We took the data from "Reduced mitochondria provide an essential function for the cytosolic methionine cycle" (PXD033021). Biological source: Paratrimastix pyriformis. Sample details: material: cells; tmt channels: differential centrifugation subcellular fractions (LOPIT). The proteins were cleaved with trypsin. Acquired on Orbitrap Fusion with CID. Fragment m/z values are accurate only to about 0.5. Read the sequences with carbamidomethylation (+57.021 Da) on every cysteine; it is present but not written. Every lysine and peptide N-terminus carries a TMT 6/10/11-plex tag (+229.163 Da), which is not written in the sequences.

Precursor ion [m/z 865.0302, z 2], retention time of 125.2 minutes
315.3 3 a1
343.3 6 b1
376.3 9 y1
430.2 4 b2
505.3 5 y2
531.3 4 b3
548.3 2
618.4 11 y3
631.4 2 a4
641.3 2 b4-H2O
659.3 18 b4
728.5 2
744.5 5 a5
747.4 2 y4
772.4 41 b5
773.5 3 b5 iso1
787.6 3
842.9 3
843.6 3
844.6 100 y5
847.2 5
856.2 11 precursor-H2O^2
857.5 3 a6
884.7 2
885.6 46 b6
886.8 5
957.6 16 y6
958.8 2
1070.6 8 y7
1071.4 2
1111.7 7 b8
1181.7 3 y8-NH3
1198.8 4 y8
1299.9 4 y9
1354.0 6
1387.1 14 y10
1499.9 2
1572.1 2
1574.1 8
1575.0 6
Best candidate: ISTQLIPELEK (0.99)
Modifications: only the fixed ones | Formula: C73[13C]8H139N15[15N]2O23 | Precursor mass error: +1.1 ppm | From protein: 40S ribosomal protein S7 (PAPYR_4824, A0ABQ8UJ93) | Position in protein: 76-86 | Species: Paratrimastix pyriformis | Measured neutral mass: 1728.046 Da | Stretches of unproven order: none